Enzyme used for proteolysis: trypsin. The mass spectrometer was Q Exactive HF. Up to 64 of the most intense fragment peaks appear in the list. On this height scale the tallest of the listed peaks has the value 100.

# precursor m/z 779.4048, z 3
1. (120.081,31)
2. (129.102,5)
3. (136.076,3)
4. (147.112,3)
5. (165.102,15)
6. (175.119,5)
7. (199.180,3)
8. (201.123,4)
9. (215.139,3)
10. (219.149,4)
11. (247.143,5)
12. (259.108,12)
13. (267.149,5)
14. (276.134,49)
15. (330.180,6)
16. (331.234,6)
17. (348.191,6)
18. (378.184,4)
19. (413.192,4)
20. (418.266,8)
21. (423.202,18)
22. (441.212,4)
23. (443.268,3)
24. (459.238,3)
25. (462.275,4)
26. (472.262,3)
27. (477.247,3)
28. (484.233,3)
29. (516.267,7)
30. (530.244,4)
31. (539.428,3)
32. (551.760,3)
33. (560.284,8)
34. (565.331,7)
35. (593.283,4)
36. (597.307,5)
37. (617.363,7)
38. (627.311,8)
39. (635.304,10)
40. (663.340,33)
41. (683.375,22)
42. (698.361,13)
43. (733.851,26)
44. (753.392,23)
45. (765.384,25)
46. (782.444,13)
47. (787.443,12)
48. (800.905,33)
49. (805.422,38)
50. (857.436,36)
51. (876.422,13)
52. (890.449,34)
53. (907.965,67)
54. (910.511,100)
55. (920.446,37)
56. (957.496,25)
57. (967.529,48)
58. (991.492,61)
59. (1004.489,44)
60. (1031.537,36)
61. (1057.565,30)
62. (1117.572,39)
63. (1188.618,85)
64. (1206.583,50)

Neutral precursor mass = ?
Taking the proton mass 1.00728 off the m/z and then multiplying by 3 gives 2335.193 Da.

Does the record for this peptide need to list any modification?
None to report.

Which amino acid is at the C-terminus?
The residue is lysine (K).

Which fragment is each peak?
y1: 147.112
y3: 331.234
y4: 418.266
y5: 565.331
y7: 753.392
y8: 890.449
y9: 1004.489
y10: 1117.572
y11: 1188.618
y12++: 663.340
y14++: 765.384
y15++: 800.905
y16++: 857.436
y17++: 907.965
y18++: 957.496
b2: 276.134
b3: 423.202
y1-H2O: 129.102
y2-NH3: 201.123
b2-NH3: 259.108
int TL: 215.139
int FV-CO: 219.149
int FV: 247.143
int FVT-H2O: 330.180
int FVT: 348.191
int AGFH: 413.192
F immonium: 120.081

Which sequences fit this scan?
1) FQFVTLAGFHALNHGMFSLAK, probability 0.99

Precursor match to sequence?
Calculated m/z 779.4051 implies an error of -0.4 ppm.

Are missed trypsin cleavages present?
No missed sites.

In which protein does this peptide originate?
Isocitrate lyase (PPAR00522_LOCUS6381, A0A7S0YDB3, Polytomella parva), residues 105 to 125.

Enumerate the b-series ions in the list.
b2 and b3.